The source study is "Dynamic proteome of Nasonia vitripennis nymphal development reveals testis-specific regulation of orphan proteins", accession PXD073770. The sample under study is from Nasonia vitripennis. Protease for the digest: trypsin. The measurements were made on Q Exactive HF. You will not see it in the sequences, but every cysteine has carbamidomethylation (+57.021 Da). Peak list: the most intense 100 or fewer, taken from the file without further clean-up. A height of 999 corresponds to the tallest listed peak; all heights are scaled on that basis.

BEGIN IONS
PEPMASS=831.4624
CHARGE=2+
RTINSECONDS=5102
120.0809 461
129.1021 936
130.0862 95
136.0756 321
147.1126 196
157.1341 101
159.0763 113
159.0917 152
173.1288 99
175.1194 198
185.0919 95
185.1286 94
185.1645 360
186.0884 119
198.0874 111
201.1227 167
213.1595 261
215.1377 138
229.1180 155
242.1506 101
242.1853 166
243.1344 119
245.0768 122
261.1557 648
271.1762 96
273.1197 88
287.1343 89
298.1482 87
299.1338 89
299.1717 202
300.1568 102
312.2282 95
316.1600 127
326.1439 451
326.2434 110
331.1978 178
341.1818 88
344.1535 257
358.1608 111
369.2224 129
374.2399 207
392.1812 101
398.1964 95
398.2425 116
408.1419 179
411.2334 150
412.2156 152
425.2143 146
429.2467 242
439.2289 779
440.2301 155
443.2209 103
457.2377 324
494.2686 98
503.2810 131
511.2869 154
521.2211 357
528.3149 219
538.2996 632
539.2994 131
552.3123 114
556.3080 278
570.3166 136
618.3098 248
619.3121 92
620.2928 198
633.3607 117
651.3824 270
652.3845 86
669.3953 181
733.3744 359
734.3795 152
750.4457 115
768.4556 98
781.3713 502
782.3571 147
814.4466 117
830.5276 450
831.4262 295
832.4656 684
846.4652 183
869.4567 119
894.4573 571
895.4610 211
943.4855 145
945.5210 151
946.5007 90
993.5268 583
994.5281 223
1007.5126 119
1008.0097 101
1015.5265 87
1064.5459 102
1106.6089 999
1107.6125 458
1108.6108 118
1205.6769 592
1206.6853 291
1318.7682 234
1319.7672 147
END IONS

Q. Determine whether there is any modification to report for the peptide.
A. None.

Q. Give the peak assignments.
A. 136.0756 imm(Y), 157.1341 internal AL-CO, 159.0763 b2, 185.1286 internal AL, 185.1645 internal LV-CO, 186.0884 internal GGA, 198.0874 b3-H2O, 213.1595 internal LV, 215.1377 internal EI-CO, 242.1506 internal GAL, 242.1853 internal IK, 243.1344 internal EI, 245.0768 internal DE, 261.1557 y2, 273.1197 b4, 287.1343 internal TGGA, 299.1717 internal GGAL, 312.2282 internal VLV, 316.1600 a5, 326.1439 b5-H2O, 326.2434 internal LVL, 344.1535 b5, 358.1608 internal DEI, 374.2399 y3, 392.1812 internal LYD, 408.1419 internal YDE, 429.2467 a6, 439.2289 b6-H2O, 440.2301 b6-H2O isotope, 457.2377 b6, 503.2810 y4, 521.2211 internal LYDE, 528.3149 a7, 538.2996 b7-H2O, 539.2994 b7-H2O isotope, 556.3080 b7, 618.3098 y5, 619.3121 y5 isotope, 651.3824 b8-H2O, 652.3845 b8-H2O isotope, 669.3953 b8, 750.4457 b9-H2O, 768.4556 b9, 781.3713 y6, 894.4573 y7, 895.4610 y7 isotope, 993.5268 y8, 994.5281 y8 isotope, 1106.6089 y9, 1107.6125 y9 isotope, 1108.6108 y9 2nd isotope, 1205.6769 y10, 1206.6853 y10 isotope, 1318.7682 y11, 1319.7672 y11 isotope

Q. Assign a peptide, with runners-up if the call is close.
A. GTGGALVLVLYDEIKN
Confidence in the match: firm